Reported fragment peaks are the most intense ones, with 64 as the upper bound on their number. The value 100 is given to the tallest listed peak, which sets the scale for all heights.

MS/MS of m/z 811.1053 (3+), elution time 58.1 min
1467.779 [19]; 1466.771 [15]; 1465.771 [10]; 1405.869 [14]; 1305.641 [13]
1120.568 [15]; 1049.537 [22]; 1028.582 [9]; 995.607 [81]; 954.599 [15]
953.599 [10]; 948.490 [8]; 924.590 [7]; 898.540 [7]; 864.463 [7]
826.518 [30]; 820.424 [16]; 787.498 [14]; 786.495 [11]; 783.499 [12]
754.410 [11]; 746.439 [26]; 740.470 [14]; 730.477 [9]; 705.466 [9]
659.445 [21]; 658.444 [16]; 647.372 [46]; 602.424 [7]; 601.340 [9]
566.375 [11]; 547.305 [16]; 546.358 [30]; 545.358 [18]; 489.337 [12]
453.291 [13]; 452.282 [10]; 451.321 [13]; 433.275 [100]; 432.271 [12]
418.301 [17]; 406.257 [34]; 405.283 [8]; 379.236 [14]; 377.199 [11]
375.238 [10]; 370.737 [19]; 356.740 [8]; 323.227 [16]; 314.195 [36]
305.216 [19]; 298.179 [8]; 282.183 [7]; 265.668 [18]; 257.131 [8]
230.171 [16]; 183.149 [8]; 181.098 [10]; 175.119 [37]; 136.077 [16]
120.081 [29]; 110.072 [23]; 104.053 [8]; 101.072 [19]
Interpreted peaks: 175.119 y1; 377.199 y3; 547.305 y5; 820.424 y7; 948.490 y8; 1049.537 y9; 1120.568 y10; 1305.641 y12; 433.275 b1; 740.470 b4; 924.590 b6; 995.607 b7; 405.283 a1; 282.183 int(PLA); 379.236 int(PPLA); 101.072 Q immonium; 104.053 M immonium; 305.216 whole tag
Likeliest peptide: (tmtpro)-QPPLALAMGQATQC(cam)LGLMAR
Assignment confidence: 0.99
Chemical formula: C98[13C]7H180N28[15N]2O29S3
Matched intensity: 37%
Backbone bonds with an ion: 12 of 19
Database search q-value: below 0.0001
Source protein: Ran-binding protein 9 (Ranbp9, P69566)
Stretches of unproven order: P2-L4, A5-L6, G9-Q10, C14-L15, G16-L17, M18-A19

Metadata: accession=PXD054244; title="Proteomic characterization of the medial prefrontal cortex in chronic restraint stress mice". Sample species: Mus musculus. Sample conditions: material: medial prefrontal cortex. Enzyme used for proteolysis: trypsin. Instrument of acquisition: Orbitrap Fusion Lumos.